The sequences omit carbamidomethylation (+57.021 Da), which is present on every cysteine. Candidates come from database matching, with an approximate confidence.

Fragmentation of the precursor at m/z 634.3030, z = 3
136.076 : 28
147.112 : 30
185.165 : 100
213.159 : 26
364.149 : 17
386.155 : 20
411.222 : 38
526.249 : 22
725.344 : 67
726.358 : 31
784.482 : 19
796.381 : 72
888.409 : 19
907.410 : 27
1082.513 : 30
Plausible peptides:
* LVGDTFDASAQAAQDYTK	high, 90%
Molecular formula: C82H125N21O31; Precursor mass error: +1.1 ppm; Protein match: L-threonine dehydratase (ilvA, A0AAX1K1M0); Neutral mass: 1899.887 Da; Order taken from the database: L1-V2, G3-A8, S9-Q11, A13-Q14, Y16-T17
Assignments:
185.165	a2
796.381	y7
725.344	y6
411.222	y3
147.112	y1
1082.513	y10
136.076	imm. Y
907.410	y8-NH3
213.159	b2
526.249	y4
888.409	b9-H2O
364.149	DTF internal

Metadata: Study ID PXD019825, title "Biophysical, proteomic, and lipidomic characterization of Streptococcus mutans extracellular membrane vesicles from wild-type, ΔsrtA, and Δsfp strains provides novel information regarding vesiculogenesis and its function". Biological source: Streptococcus mutans serotype C. The sample: material: cytoplasmic membrane; medium: Terleckyj defined medium; genotype: sfp deletion. Digest: trypsin. Spectrometer: Q Exactive HF.